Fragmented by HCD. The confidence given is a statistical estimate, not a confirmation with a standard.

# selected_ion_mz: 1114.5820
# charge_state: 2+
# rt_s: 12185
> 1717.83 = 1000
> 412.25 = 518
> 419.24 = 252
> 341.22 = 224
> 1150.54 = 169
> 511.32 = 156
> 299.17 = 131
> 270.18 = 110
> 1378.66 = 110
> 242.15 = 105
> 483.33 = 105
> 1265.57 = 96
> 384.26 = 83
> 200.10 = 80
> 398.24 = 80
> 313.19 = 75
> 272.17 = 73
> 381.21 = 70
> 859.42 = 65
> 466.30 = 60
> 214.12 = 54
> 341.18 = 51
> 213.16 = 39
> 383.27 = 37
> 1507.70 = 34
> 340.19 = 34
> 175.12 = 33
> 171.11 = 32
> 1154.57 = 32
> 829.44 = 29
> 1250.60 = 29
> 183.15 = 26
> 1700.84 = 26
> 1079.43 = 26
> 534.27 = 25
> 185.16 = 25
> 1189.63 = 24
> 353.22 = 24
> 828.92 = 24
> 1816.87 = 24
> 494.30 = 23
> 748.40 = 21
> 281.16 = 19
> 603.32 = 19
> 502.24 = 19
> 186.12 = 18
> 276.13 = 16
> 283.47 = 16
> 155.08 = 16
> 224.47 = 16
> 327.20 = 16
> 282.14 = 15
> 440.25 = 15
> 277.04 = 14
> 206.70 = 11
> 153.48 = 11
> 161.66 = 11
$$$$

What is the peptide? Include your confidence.
VLQAVPLEIDGSEETLDFPR (prob. 0.99)

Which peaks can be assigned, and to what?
{"175.12": "y1+", "272.17": "y2+", "419.24": "y3+", "534.27": "y4+", "748.40": "y6+", "1150.54": "y10+", "1265.57": "y11+", "1378.66": "y12+", "1507.70": "y13+", "1717.83": "y15+", "859.42": "y15++", "1816.87": "y16+", "213.16": "b2+", "341.22": "b3+", "412.25": "b4+", "511.32": "b5+", "494.30": "b5-NH3+", "185.16": "a2+", "384.26": "a4+", "483.33": "a5+", "171.11": "int. AV", "200.10": "int. QA", "242.15": "int. LQ", "299.17": "int. QAV", "313.19": "int. LQA", "340.19": "int. PLE"}

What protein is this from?
RRP12-like protein (RRP12, Q5JTH9), residues 547 to 566.

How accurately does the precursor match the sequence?
With a calculated m/z of 1114.5759, the error comes to +5.5 ppm.

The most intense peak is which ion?
The peak at m/z 1717.83 comes from y15+, that is, the last 15 residues (PLEIDGSEETLDFPR), charge 1+.

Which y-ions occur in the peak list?
y1, y2, y3, y4, y6, y10, y11, y12, y13, y15 and y16.